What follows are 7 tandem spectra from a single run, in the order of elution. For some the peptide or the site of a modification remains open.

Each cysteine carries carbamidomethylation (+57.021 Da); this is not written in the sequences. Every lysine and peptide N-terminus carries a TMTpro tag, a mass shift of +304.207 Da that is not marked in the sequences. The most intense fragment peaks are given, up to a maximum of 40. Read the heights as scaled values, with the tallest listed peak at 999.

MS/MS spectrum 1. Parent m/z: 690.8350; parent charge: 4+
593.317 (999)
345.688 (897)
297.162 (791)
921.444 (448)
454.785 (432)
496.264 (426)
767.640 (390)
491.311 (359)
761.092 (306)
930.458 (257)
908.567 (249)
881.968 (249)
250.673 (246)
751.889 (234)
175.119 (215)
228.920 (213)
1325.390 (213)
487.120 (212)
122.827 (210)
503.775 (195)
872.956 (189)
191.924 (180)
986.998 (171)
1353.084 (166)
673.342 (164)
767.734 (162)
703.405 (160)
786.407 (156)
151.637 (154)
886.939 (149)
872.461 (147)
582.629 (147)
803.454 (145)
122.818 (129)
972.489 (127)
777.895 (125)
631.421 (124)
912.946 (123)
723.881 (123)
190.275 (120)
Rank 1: GLRPPT(ph)PTPSGGSGSGS(ph)LPPPSHR (35%) / GLRPPT(ph)PTPSGGSGS(ph)GSLPPPSHR (20%) / GLRPPT(ph)PTPSGGS(ph)GSGSLPPPSHR (20%) / GLRPPT(ph)PT(ph)PSGGSGSGSLPPPSHR (5%)
Annotated peaks, assuming the first: 175.119 is y(1), 496.264 is y(4), 593.317 is y(5), 297.162 is y(5)++, 345.688 is y(6)++, 803.454 is y(7), 631.421 is b(3), 503.775 is b(6)++, 751.889 is b(12)++, 673.342 is y(6)-NH3, 908.567 is b(6)-H3PO4, 454.785 is b(6)-H3PO4++, 786.407 is b(13)-H2O++, 886.939 is b(16)-H2O++, 930.458 is b(17)-H3PO4++, 986.998 is b(18)-H3PO4++

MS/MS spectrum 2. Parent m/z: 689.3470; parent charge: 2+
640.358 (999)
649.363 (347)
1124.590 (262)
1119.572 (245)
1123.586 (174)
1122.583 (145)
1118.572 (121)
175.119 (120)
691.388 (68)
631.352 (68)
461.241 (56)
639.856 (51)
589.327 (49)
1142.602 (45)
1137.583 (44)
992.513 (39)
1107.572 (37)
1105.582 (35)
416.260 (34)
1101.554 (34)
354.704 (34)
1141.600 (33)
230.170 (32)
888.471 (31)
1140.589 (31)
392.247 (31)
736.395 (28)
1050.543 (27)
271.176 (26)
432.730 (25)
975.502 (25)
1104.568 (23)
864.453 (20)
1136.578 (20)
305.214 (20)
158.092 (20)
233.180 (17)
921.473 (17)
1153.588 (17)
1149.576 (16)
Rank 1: SGAS(ph)FQGALR (98%)
Annotated peaks: 175.119 is y(1), 416.260 is y(4), 691.388 is y(6), 392.247 is b(1), 158.092 is y(1)-NH3, 271.176 is y(2)-NH3, 888.471 is y(9)-H3PO4, 589.327 is b(4)-H3PO4, 736.395 is b(5)-H3PO4, 864.453 is b(6)-H3PO4, 921.473 is b(7)-H3PO4, 992.513 is b(8)-H3PO4, 1105.582 is b(9)-H3PO4, 640.358 is p-H3PO4++, 305.214 is tag ion

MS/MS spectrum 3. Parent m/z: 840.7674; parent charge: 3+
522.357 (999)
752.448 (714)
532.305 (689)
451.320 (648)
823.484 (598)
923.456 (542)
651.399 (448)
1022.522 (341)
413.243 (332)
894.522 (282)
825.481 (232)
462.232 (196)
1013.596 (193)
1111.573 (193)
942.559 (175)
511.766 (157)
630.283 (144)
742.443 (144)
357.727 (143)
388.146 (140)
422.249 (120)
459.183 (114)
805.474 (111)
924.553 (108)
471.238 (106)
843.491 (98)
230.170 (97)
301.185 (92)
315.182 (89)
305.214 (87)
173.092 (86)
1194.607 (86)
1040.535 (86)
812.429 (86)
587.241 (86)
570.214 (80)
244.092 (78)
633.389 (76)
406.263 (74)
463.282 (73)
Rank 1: TGS(ph)PLTVATGNDQAATEAK (99%)
Annotated peaks: 451.320 is y(1), 522.357 is y(2), 651.399 is y(3), 752.448 is y(4), 823.484 is y(5), 894.522 is y(6), 406.263 is b(1), 463.282 is b(2), 630.283 is b(3), 1040.535 is b(7), 1111.573 is b(8), 633.389 is y(3)-H2O, 805.474 is y(5)-H2O, 532.305 is b(3)-H3PO4, 742.443 is b(5)-H3PO4, 843.491 is b(6)-H3PO4, 923.456 is b(6)-H2O, 942.559 is b(7)-H3PO4, 1022.522 is b(7)-H2O, 1013.596 is b(8)-H3PO4, 1194.607 is b(9)-H2O, 173.092 is internal AT, 244.092 is internal DQ, 388.146 is internal TGND, 305.214 is tag ion

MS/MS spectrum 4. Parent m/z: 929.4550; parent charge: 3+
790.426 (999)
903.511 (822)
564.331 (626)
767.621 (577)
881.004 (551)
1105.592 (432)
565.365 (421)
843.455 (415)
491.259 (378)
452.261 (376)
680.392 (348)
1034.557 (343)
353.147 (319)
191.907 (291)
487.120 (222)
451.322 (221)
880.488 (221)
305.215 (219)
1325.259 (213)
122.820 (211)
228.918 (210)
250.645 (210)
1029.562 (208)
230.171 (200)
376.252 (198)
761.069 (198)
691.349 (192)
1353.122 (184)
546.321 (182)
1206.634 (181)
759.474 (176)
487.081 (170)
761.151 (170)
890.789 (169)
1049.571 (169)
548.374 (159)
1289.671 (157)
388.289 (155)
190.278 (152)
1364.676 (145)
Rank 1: ASTPEIMATTPDGT(ph)VSYDNK (55%) / ASTPEIMATT(ph)PDGTVSYDNK (25%) / ASTPEIMATTPDGTVS(ph)YDNK (20%)
Annotated peaks, assuming the first: 451.322 is y(1), 565.365 is y(2), 680.392 is y(3), 843.455 is y(4), 1029.562 is y(6), 376.252 is b(1), 564.331 is b(3), 790.426 is b(5), 903.511 is b(6), 1034.557 is b(7), 1105.592 is b(8), 1206.634 is b(9), 691.349 is y(10)-H3PO4++, 546.321 is b(3)-H2O, 1289.671 is b(10)-H2O, 305.215 is tag ion

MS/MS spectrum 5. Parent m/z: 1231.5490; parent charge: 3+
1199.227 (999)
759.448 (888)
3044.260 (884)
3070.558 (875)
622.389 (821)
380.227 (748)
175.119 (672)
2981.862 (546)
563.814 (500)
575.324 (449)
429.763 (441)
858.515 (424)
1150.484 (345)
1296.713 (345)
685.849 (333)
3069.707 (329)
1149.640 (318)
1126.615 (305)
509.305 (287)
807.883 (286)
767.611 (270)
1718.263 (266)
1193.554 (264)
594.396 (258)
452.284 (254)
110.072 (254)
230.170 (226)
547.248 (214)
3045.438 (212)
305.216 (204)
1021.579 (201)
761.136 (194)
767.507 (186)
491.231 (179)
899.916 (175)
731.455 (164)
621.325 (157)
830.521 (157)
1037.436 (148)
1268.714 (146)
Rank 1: FGIHVYQFPECDS(ph)DEDEDFKQQDR (90%)
Annotated peaks: 175.119 is y(1), 452.284 is b(1), 509.305 is b(2), 622.389 is b(3), 759.448 is b(4), 380.227 is b(4)++, 858.515 is b(5), 429.763 is b(5)++, 1021.579 is b(6), 1149.640 is b(7), 575.324 is b(7)++, 1296.713 is b(8), 594.396 is a(3), 731.455 is a(4), 830.521 is a(5), 1268.714 is a(8), 110.072 is H immonium, 305.216 is tag ion

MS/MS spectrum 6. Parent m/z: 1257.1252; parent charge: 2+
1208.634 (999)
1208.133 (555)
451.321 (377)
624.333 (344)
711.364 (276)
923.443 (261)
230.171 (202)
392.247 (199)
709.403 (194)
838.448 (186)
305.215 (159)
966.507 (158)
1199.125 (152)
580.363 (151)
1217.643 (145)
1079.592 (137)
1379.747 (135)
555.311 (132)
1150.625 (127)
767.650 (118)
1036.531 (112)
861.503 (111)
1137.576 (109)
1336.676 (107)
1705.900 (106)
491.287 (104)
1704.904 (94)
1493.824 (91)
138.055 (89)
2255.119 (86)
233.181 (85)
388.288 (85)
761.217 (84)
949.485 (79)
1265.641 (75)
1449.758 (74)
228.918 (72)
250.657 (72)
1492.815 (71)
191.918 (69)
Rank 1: SYSS(ph)PDITQALQEEEK (60%) / SYS(ph)SPDITQALQEEEK (35%)
Annotated peaks, assuming the first: 451.321 is y(1), 580.363 is y(2), 709.403 is y(3), 838.448 is y(4), 966.507 is y(5), 1079.592 is y(6), 1150.625 is y(7), 1379.747 is y(9), 1492.815 is y(10), 1704.904 is y(12), 392.247 is b(1), 555.311 is b(2), 949.485 is y(5)-NH3, 624.333 is b(3)-H2O, 711.364 is b(4)-H3PO4, 923.443 is b(6)-H3PO4, 1036.531 is b(7)-H3PO4, 1137.576 is b(8)-H3PO4, 1265.641 is b(9)-H3PO4, 1336.676 is b(10)-H3PO4, 1449.758 is b(11)-H3PO4, 1208.133 is p-H3PO4++, 305.215 is tag ion, 1208.634 is p-H3PO4++ isotope, 1493.824 is y(10) isotope, 1705.900 is y(12) isotope

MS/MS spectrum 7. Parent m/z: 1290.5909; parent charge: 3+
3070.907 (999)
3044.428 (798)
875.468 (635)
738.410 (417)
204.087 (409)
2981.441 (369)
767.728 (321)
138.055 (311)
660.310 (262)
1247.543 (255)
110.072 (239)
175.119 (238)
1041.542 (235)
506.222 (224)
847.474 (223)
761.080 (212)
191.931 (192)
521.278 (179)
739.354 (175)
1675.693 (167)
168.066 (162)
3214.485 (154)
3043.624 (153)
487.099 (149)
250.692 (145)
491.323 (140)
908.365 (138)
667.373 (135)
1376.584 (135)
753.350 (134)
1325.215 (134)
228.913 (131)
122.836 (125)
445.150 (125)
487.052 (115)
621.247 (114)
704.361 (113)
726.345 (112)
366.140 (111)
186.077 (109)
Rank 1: GTGFAHPS(ph)PTWPSVSISTPSDEPLEGTEDSEDR (85%)
Annotated peaks: 175.119 is y(1), 506.222 is y(4), 621.247 is y(5), 908.365 is y(8), 1247.543 is y(11), 1376.584 is y(12), 1675.693 is y(15), 667.373 is b(4), 738.410 is b(5), 875.468 is b(6), 1041.542 is b(8)-H3PO4, 521.278 is b(8)-H3PO4++, 660.310 is b(10)-H2O++, 753.350 is b(11)-H2O++, 847.474 is a(6), 110.072 is H immonium

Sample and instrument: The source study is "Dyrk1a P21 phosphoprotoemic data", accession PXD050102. The sample was prepared from Mus musculus. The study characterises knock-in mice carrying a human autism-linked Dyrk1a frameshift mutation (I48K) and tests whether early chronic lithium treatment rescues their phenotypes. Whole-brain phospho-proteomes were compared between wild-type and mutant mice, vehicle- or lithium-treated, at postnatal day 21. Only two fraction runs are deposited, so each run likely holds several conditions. Whole brains snap-frozen, trypsin-digested, fractionated by solid-phase extraction; phosphopeptides enriched by site-specific antibody immunoaffinity (protein A beads); LC-MS/MS on Orbitrap Fusion. Proteolytic enzyme: trypsin. Fragmentation was carried out by HCD, with Orbitrap Fusion as the instrument.